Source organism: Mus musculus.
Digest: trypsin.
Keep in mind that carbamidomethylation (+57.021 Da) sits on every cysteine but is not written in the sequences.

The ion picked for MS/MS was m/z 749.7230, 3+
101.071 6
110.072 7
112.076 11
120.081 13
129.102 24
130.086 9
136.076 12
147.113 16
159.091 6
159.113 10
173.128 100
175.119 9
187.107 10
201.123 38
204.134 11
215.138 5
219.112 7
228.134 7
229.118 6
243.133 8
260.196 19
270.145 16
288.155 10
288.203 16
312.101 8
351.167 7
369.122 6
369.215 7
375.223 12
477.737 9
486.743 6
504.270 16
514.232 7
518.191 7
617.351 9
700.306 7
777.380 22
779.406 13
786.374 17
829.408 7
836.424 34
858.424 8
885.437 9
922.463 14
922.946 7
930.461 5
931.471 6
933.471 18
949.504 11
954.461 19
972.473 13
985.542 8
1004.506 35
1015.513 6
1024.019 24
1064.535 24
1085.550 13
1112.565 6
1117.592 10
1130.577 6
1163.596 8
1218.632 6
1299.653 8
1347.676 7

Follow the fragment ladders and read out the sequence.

The precursor at m/z 749.7230 with charge 3+ has a neutral mass of 2246.147 Da.

With water plus a proton (19.018) as the starting point, the y ladder from the C-terminus reads:
y1 147.113: +128.095 = K
y2 260.196: +113.083 = L/I
y3 375.223: +115.027 = D
y4 504.270: +129.047 = E
y5 617.351: +113.081 = L/I
y6 777.380: +160.029 = C(+57.02)
y(n) 933.471: +156.091 = maybe R, or G + V; order not shown
y(n) 1004.506: +71.035 = A
y(n) 1117.592: +113.086 = L/I
y(n) 1218.632: +101.040 = T
y(n) 1347.676: +129.044 = E
Last y ion to whole peptide (MH+): 899.48 = a gap, not read here

From the N-terminus, the b series, with one proton (1.007) as its origin:
b2 201.123: +200.116 = maybe L/I + S, or T + V; order not shown
b3 288.155: +87.032 = S
b(n) 1130.577: +842.422 = a gap, not read here

The complement of y 1347.676 lies 612.33 from b 288.155: a gap, not read here

Partial sequence: <gap 200.116>S<gap 612.33>ETLA<gap 156.091>CLEDLK. L is written for L/I.

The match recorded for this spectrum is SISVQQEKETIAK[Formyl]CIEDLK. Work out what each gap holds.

The gap of 200.116 is SI, calculated 200.116.
The gap of 612.33 is VQQEK, calculated 612.323.
The gap of 156.091 is K[Formyl], calculated 156.090.
Peptide mass: 2246.146 Da (calculated).

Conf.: 0.90
Ions assigned:
147.113,y1
260.196,y2
375.223,y3
504.270,y4
617.351,y5
777.380,y6
933.471,y7
1004.506,y8
1117.592,y9
1218.632,y10
1347.676,y11
1024.019,y17 2+
201.123,b2
288.155,b3
1130.577,b10
129.102,y1-H2O
130.086,y1-NH3
858.424,y14-NH3 2+
922.463,y15-NH3 2+
1015.513,y17-NH3 2+
270.145,b3-H2O
369.215,b4-H2O
1112.565,b10-H2O
173.128,a2
159.113,int SV-CO
187.107,int SV
215.138,int TI
228.134,int VQ
229.118,int DL
243.133,int IE
518.191,int CIED
101.071,Q immonium